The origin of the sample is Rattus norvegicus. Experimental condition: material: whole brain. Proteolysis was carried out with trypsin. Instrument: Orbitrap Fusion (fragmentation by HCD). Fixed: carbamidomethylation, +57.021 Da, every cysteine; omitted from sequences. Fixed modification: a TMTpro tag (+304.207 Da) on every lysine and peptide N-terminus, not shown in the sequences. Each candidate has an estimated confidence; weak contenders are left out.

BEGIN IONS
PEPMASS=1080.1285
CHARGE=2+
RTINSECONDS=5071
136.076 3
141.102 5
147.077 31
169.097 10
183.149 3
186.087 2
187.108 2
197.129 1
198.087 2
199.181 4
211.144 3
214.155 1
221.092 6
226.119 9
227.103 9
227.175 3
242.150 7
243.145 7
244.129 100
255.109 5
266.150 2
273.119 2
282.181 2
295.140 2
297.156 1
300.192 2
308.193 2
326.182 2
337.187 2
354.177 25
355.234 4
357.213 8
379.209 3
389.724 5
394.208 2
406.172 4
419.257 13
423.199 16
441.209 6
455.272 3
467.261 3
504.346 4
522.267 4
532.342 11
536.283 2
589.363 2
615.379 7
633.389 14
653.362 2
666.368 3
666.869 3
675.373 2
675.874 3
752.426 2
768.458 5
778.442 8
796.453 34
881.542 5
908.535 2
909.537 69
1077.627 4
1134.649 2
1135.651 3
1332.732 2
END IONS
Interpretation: NITYLPAGQSVLLQLPQ
Confidence: 0.99
Mods: only the fixed ones; Formula: C93[13C]7H164N22[15N]2O28; Calculated monoisotopic mass: 2158.2322 Da; Explained intensity: 83%; Bond coverage: 10 of 16; Neutral mass: 2158.242 Da; Residues the ladder does not order: P6-A7, Q9-Q14
Fragment annotation: 244.129 = y2; 909.537 = b5; 796.453 = b4; 147.077 = y1; 354.177 = int. PAGQ; 633.389 = b3; 419.257 = b1; 532.342 = b2; 169.097 = int. PA; 227.103 = y2-NH3; 226.119 = y2-H2O; 778.442 = b4-H2O; 357.213 = y3; 242.150 = int. LQ; 615.379 = b3-H2O; 441.209 = int. PAGQS; 768.458 = a4; 881.542 = a5; 255.109 = int. GQS-H2O; 141.102 = int. PA-CO; 199.181 = int. LL-CO; 355.234 = int. LLQ; 1077.627 = b7; 504.346 = a2; 211.144 = int. LP; 227.175 = int. LL; 467.261 = y4-H2O; 183.149 = int. LP-CO; 1135.651 = y11-H2O; 136.076 = imm. Y; 300.192 = int. SVL; 1134.649 = b8; 282.181 = int. LPA; 187.108 = int. SV; 273.119 = int. GQS; 186.087 = int. GQ; 214.155 = int. LQ-CO